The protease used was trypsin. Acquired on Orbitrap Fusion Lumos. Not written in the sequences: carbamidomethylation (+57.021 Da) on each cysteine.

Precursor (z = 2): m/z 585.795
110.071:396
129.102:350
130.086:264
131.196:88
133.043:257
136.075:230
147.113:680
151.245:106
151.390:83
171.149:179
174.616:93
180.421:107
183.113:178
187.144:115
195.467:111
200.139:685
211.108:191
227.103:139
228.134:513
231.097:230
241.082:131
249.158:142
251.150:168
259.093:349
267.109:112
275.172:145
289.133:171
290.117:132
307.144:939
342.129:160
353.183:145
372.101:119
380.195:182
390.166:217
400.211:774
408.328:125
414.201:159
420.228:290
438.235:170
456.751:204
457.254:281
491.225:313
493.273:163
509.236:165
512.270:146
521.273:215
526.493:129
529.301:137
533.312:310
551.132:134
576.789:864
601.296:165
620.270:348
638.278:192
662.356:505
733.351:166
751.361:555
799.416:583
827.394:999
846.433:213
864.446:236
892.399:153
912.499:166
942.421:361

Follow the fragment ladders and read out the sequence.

The neutral mass of the precursor (m/z 585.795, 2+) is 1169.575 Da.

y-ion ladder, read starting at the C-terminus, from H2O plus a proton (19.018):
y1 147.113: +128.095 = K
y2 307.144: +160.031 = C(+57.02)
y3 420.228: +113.084 = L/I
y4 533.312: +113.084 = L/I
y5 662.356: +129.044 = E
y6 799.416: +137.060 = H
y7 912.499: +113.083 = L/I
Whole peptide (MH+) minus the last y ion: 258.08 = tentatively E + E

The b ladder begins at 1.007 (a proton) and is read from the N-terminus:
b2 259.093: +258.086 = tentatively E + E
b4 509.236: +250.143 = a gap that fits H + L/I (order open)
b5 638.278: +129.042 = E
b6 751.361: +113.083 = L/I
b7 864.446: +113.085 = L/I
From the end of the b ladder to the whole peptide (MH+, less water): 288.13 = a gap that fits C(+57.02) + K (order open)

From these steps alone: <258.086>LHELLCK. L is written for L/I.

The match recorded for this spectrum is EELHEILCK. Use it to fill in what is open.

EE weighs 258.085, for the gap of 258.086.
Its calculated mass is 1169.575 Da, and the precursor gives 1169.575.

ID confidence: high, 99%
What each peak is:
147.11: y1
307.14: y2
420.23: y3
533.31: y4
662.36: y5
799.42: y6
400.21: y6²⁺
912.50: y7
456.75: y7²⁺
521.27: y8²⁺
259.09: b2
509.24: b4
638.28: b5
751.36: b6
864.45: b7
129.10: y1-H2O
130.09: y1-NH3
289.13: y2-H2O
290.12: y2-NH3
512.27: y8-H2O²⁺
241.08: b2-H2O
491.23: b4-H2O
620.27: b5-H2O
733.35: b6-H2O
846.43: b7-H2O
231.10: a2
576.79: precursor-H2O²⁺
251.15: internal LH
267.11: internal HE
380.20: internal ELH
110.07: immonium H
133.04: immonium C(cam)